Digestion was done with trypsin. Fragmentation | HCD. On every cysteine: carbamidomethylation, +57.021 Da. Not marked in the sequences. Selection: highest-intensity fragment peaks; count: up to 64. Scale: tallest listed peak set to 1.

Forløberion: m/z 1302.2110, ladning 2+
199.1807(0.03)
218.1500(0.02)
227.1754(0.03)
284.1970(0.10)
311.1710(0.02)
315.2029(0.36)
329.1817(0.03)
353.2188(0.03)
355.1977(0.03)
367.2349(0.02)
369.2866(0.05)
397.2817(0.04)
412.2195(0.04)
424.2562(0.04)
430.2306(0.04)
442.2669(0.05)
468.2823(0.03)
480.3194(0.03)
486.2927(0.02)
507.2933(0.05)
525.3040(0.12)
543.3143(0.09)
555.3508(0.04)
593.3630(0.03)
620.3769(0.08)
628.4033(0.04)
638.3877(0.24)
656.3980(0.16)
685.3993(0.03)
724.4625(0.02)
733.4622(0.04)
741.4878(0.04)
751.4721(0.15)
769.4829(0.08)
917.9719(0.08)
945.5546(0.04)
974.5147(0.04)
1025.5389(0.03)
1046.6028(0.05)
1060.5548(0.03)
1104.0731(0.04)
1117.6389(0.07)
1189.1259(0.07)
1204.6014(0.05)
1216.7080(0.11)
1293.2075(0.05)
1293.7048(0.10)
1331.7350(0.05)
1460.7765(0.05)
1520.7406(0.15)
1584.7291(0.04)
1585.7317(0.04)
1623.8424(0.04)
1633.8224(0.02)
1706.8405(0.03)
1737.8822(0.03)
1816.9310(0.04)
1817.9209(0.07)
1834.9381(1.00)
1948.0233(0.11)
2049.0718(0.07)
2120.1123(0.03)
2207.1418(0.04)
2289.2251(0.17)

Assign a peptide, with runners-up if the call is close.
LIGLSATLPNYEDVATFLRVDPAK
Match confidence: very high

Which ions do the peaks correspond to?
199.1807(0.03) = a2
218.1500(0.02) = y2
227.1754(0.03) = b2
284.1970(0.10) = b3
311.1710(0.02) = ?
315.2029(0.36) = y3
329.1817(0.03) = int. GLSA
353.2188(0.03) = ?
355.1977(0.03) = ?
367.2349(0.02) = ?
369.2866(0.05) = a4
397.2817(0.04) = b4
412.2195(0.04) = y4-H2O
424.2562(0.04) = ?
430.2306(0.04) = y4
442.2669(0.05) = ?
468.2823(0.03) = ?
480.3194(0.03) = ?
486.2927(0.02) = ?
507.2933(0.05) = ?
525.3040(0.12) = ?
543.3143(0.09) = ?
555.3508(0.04) = b6
593.3630(0.03) = ?
620.3769(0.08) = ?
628.4033(0.04) = a7
638.3877(0.24) = b7-H2O
656.3980(0.16) = b7
685.3993(0.03) = y6
724.4625(0.02) = ?
733.4622(0.04) = ?
741.4878(0.04) = a8
751.4721(0.15) = b8-H2O
769.4829(0.08) = b8
917.9719(0.08) = y16(2+)
945.5546(0.04) = y8
974.5147(0.04) = y17(2+)
1025.5389(0.03) = ?
1046.6028(0.05) = y9
1060.5548(0.03) = y19(2+)
1104.0731(0.04) = y20(2+)
1117.6389(0.07) = y10
1189.1259(0.07) = y22(2+)
1204.6014(0.05) = ?
1216.7080(0.11) = y11
1293.2075(0.05) = p-H2O(2+)
1293.7048(0.10) = p-NH3(2+)
1331.7350(0.05) = y12
1460.7765(0.05) = y13
1520.7406(0.15) = ?
1584.7291(0.04) = ?
1585.7317(0.04) = ?
1623.8424(0.04) = y14
1633.8224(0.02) = ?
1706.8405(0.03) = ?
1737.8822(0.03) = y15
1816.9310(0.04) = y16-H2O
1817.9209(0.07) = y16-NH3
1834.9381(1.00) = y16
1948.0233(0.11) = y17
2049.0718(0.07) = y18
2120.1123(0.03) = y19
2207.1418(0.04) = y20
2289.2251(0.17) = b21